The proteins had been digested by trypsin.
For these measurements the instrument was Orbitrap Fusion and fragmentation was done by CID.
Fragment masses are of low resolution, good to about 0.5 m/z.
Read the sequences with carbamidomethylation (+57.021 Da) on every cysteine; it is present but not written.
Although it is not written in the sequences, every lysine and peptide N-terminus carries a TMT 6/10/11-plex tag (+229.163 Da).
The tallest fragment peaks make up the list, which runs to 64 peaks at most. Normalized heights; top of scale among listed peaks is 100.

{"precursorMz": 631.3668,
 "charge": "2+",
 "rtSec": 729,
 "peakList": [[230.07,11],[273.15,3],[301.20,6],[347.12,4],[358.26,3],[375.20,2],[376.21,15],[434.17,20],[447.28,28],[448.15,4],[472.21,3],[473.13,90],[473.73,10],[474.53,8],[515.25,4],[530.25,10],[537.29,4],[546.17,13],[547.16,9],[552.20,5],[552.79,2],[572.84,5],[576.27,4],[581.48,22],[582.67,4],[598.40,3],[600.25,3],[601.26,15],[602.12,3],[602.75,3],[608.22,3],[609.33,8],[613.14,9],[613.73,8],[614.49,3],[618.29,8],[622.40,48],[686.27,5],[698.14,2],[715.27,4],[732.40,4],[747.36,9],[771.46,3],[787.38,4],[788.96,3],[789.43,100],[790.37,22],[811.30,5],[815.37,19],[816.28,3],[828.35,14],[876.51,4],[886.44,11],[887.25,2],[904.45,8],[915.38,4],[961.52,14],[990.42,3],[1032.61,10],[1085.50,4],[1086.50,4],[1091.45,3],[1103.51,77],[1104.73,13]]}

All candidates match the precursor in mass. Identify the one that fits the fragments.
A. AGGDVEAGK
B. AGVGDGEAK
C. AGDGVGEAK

Option C, AGDGVGEAK. b and y ion matches: 8 for A, 11 for B and 14 for C.

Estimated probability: 99%
Identified fragments: {"a1": 273.15, "b1": 301.20, "y1": 376.21, "y2": 447.28, "y2 iso1": 448.15, "b3": 473.13, "b4": 530.25, "y3": 576.27, "precursor-H2O^2": 622.40, "b6": 686.27, "y5": 732.40, "y6-H2O": 771.46, "a7": 787.38, "y6": 789.43, "y6 iso1": 790.37, "b7": 815.37, "b7 iso1": 816.28, "b8": 886.44, "b8 iso1": 887.25, "y7": 904.45, "y8": 961.52}